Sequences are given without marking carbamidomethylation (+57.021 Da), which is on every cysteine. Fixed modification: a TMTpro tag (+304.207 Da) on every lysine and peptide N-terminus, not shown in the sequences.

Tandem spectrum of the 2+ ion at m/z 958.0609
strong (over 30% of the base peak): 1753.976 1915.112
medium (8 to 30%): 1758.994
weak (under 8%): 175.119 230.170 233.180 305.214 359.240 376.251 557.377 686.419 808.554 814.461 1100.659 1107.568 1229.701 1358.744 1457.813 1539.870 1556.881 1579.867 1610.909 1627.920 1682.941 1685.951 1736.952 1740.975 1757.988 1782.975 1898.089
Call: AKYEEEVVALR
Match probability: 99%
Mods: only the fixed ones | Chemical formula: C74[13C]14H145N17[15N]4O25 | Theoretical neutral mass: 1914.1072 Da | Mass error: +0.0 ppm | Intensity explained: 61% | Bonds covered: 9 of 10 | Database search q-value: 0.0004 | Protein match: Nestin (NES, A0A9F2R6X5) | Residues: 59-69 | Species: Python bivittatus | Order not fixed by the main ion series: Y3-E4
Fragment ions: y1 (175.12); y3 (359.24); y5 (557.38); y6 (686.42); y9 (1107.57); y10 (1539.87); b1 (376.25); b2 (808.55); b4 (1100.66); b5 (1229.70); b6 (1358.74); b7 (1457.81); b8 (1556.88); b9 (1627.92); b9 2+ (814.46); p (1915.11); whole tag (305.21)

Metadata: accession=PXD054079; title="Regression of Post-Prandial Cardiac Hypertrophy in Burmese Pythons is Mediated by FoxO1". This sample is of Python bivittatus origin. Experimental condition: material: heart ventricle tissue; mixed: pooled feeding timepoints (TMT multiplex). For digestion, trypsin was used. Acquired on Q Exactive HF-X. Note that fragments of known charge are reported as if singly charged.